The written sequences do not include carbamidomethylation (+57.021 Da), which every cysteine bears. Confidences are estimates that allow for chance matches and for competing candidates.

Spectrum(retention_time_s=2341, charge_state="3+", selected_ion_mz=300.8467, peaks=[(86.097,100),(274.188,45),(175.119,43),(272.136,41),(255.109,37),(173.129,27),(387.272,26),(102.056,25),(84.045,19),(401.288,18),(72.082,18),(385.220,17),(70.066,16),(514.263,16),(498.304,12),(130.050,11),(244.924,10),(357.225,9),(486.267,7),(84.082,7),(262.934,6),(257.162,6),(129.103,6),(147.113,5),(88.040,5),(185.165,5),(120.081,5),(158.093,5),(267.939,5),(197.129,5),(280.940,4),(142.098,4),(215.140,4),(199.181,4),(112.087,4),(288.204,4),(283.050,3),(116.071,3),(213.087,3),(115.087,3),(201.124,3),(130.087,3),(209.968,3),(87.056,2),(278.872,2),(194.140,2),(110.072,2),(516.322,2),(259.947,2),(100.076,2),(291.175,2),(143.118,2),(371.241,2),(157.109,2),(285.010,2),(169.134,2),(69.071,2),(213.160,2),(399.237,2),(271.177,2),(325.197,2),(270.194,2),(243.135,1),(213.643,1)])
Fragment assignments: 175.119 = y1, 274.188 = y2, 387.272 = y3, 194.140 = y3 2+, 272.136 = b2, 385.220 = b3, 514.263 = b4, 157.109 = y1-H2O, 158.093 = y1-NH3, 257.162 = y2-NH3, 498.304 = y4-H2O, 255.109 = b2-NH3, 88.040 = a1, 357.225 = a3, 486.267 = a4, 185.165 = internal-LV-CO, 213.160 = internal-LV, 215.140 = internal-LE-CO, 243.135 = internal-LE, 270.194 = internal-RL, 399.237 = internal-RLE, 72.082 = immonium V, 84.045 = immonium E-H2O, 86.097 = immonium L/I, 102.056 = immonium E, 112.087 = immonium R-NH3
Assignment: DRLELVR [confident]
Modifications: none | Molecular formula: C38H69N13O12 | Calculated monoisotopic mass: 899.5189 Da | Bond coverage: 5 of 6 | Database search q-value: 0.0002 | Species: Homo sapiens | Neutral mass: 899.518 Da

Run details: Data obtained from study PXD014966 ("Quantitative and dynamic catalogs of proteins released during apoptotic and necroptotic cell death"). Source species: Homo sapiens. Experimental condition: time: 7 h; method: label-free. Proteolytic enzyme: trypsin. The method of fragmentation was HCD.